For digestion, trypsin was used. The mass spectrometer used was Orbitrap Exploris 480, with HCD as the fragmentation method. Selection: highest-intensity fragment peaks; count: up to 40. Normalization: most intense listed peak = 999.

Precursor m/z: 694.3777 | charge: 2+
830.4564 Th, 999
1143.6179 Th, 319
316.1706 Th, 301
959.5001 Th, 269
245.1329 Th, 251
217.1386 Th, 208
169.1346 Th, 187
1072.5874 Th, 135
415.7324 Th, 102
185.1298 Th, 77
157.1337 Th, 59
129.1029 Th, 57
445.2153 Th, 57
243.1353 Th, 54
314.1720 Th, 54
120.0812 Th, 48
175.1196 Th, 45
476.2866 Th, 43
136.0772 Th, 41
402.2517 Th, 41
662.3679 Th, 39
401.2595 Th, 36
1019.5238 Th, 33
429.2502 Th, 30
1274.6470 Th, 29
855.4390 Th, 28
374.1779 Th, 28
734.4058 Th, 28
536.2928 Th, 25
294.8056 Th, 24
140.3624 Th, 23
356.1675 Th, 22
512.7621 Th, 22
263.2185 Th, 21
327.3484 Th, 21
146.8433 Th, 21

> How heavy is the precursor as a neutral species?
With 1.00728 as the proton mass, (m/z − 1.00728) × 2 = 1386.741 Da.

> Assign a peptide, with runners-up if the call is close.
LMALEPAWITSR (99%)

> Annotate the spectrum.
y1 at 175.1196, y4 at 476.2866, y5 at 662.3679, y7 at 830.4564, y7^2 at 415.7324, y8 at 959.5001, y9 at 1072.5874, y10 at 1143.6179, y11 at 1274.6470, b2 at 245.1329, b3 at 316.1706, b4 at 429.2502, a2 at 217.1386, a4 at 401.2595, internal AL-28 at 157.1337, internal AL at 185.1298, internal LE at 243.1353, internal ALE at 314.1720, internal MALE at 445.2153

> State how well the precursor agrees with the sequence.
Error +5.7 ppm vs. calculated m/z 694.3738.

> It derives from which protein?
Large ribosomal subunit protein uL16 (rplP, A0A1M6G8I8, Desulfofundulus thermosubterraneus), residues 35 to 46.

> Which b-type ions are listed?
b2, b3 and b4.